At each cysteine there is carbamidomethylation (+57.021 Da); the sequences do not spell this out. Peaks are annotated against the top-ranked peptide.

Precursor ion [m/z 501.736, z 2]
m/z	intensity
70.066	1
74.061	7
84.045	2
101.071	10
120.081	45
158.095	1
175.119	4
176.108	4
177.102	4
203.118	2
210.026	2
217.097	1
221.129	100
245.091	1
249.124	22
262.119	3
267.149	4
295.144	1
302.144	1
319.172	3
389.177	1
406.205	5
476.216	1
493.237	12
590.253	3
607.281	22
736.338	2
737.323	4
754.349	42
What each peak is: 175.12 is y1 +R; 319.17 is y3 +GS; 406.21 is y4 +S; 493.24 is y5 +S; 607.28 is y6 +N; 754.35 is y7 +F; 249.12 is b2 +TF; 158.10 is y1-NH3; 302.14 is y3-NH3; 389.18 is y4-NH3; 476.22 is y5-NH3; 590.25 is y6-NH3; 736.34 is y7-H2O; 737.32 is y7-NH3; 74.06 is a1; 221.13 is a2; 262.12 is internal FN; 267.15 is internal FF-CO; 295.14 is internal FF; 120.08 is immonium F
ID: TFFNSSGSR, confident
Bond coverage: 6 of 8 | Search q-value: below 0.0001 | Protein: Uncharacterized protein (LtaPh_3629800, A0A640KV11) | Location: 322-330 | Protein's organism: Leishmania tarentolae | Order taken from the database: T1-F2, G7-S8

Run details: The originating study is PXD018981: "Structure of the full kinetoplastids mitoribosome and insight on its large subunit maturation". Species listed for the study: Leishmania tarentolae and Trypanosoma cruzi cruzi. Proteins were cut into peptides with trypsin. The mass spectrometer was Q Exactive.